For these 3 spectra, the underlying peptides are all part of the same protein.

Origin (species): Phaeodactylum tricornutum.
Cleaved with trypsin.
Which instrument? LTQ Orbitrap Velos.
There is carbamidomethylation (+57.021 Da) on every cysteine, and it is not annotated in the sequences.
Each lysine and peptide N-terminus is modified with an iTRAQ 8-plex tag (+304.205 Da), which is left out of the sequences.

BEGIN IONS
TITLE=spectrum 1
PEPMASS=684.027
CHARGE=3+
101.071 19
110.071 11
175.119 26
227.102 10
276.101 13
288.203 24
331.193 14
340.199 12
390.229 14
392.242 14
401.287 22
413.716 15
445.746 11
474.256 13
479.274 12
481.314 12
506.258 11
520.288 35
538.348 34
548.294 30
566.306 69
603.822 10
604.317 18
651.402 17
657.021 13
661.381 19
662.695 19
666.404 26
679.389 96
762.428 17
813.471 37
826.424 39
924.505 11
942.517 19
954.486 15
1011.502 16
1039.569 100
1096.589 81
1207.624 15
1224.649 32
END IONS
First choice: SSSLM[Oxidation]QGPEFQHILR, probability 0.99
Peak assignments: 101.071: immonium Q; 110.071: immonium H; 175.119: y1; 227.102: internal-PE; 276.101: internal-M[Oxidation]Q; 288.203: y2; 392.242: b1; 401.287: y3; 479.274: b2; 520.288: y8++; 538.348: y4; 548.294: b3-H2O; 566.306: b3; 603.822: y10-H2O++; 604.317: y10-NH3++; 651.402: a4; 661.381: b4-H2O; 662.695: p-CH4SO+++; 666.404: y5; 679.389: b4; 762.428: b5-CH4SO; 813.471: y6; 826.424: b5; 924.505: y7-H2O; 942.517: y7; 954.486: b6; 1011.502: b7; 1039.569: y8; 1096.589: y9; 1207.624: y10-NH3; 1224.649: y10

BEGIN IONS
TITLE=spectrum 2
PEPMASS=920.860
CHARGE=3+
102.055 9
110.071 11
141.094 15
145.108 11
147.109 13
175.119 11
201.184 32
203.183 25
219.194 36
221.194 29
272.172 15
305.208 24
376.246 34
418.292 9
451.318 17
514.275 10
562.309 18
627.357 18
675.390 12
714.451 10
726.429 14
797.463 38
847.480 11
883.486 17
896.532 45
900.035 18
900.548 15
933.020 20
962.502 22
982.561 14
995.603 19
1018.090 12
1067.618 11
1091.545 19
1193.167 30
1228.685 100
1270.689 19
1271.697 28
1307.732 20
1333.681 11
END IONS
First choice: AGELTADEIEKVVAVIQNPR, probability 0.99
Peak assignments: 102.055: immonium E; 175.119: y1; 272.172: y2; 376.246: b1; 514.275: y4; 562.309: b3; 627.357: y5; 675.390: b4; 714.451: y10++; 726.429: y6; 797.463: y7; 847.480: b6; 883.486: b11++; 896.532: y8; 900.035: y13++; 933.020: b12++; 962.502: b7; 982.561: b13++; 995.603: y9; 1018.090: b14++; 1067.618: b15++; 1091.545: b8; 1193.167: y19++; 1333.681: b10

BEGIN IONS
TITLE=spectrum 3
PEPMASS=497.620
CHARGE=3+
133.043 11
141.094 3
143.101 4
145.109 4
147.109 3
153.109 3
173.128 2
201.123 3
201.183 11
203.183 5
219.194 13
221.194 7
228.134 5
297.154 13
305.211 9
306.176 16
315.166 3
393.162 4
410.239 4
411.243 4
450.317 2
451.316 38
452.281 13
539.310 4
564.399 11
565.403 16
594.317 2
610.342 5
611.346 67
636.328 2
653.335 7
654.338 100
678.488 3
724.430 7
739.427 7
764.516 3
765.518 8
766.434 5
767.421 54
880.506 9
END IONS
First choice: FSDLICK, probability 0.99
Peak assignments: 133.043: immonium C(cam); 305.211: intact tag; 306.176: y2++; 451.316: y1; 452.281: b1; 539.310: b2; 594.317: y2-NH3; 611.346: y2; 636.328: b3-H2O; 654.338: b3; 724.430: y3; 739.427: a4; 767.421: b4; 880.506: b5

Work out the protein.
40S ribosomal protein S18 (PHATRDRAFT_30486, B7GB86).

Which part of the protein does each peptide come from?
SSSLMQGPEFQHILR (2-16), FSDLICK (42-48), AGELTADEIEKVVAVIQNPR (58-77).

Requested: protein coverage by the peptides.
Residue count: 42 covered of 146 total (29%).